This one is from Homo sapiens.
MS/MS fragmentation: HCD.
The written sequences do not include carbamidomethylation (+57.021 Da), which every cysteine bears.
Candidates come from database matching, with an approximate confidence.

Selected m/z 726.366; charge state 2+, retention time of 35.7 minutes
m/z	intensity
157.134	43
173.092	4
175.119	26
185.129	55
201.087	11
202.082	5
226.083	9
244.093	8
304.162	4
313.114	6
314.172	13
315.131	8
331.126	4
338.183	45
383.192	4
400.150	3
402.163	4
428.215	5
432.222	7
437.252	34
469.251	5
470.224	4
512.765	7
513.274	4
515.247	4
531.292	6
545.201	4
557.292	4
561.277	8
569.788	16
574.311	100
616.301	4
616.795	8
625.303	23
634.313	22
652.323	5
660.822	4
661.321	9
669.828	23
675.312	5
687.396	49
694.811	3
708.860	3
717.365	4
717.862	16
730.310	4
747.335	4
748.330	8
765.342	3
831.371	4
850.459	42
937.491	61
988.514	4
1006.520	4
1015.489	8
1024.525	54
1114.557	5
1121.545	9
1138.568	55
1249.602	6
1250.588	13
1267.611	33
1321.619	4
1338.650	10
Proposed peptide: LAENSSYIHVYR (0.99)
PTMs: none
Theoretical neutral mass: 1450.7205 Da
Share of listed intensity explained: 91%
Bond coverage: 11 of 11
Fragment annotation: y1 175.12 | y2 338.18 | y3 437.25 | y4 574.31 | y5 687.40 | y6 850.46 | y7 937.49 | y7^2 469.25 | y8 1024.53 | y8^2 512.77 | y9 1138.57 | y9^2 569.79 | y10 1267.61 | y10^2 634.31 | y11 1338.65 | y11^2 669.83 | b2 185.13 | b3 314.17 | b4 428.22 | b5 515.25 | b7 765.34 | b9 1015.49 | b10 1114.56 | y8-H2O 1006.52 | y9-NH3 1121.55 | y9-NH3^2 561.28 | y10-H2O 1249.60 | y10-NH3 1250.59 | y10-H2O^2 625.30 | y11-NH3 1321.62 | y11-H2O^2 660.82 | y11-NH3^2 661.32 | b7-H2O 747.34 | a2 157.13 | p-H2O^2 717.37 | p-NH3^2 717.86 | internal AE-CO 173.09 | internal AE 201.09 | internal NS 202.08 | internal EN-H2O 226.08 | internal EN 244.09 | internal ENS-H2O 313.11 | internal AEN 315.13 | internal ENS 331.13 | internal AENS 402.16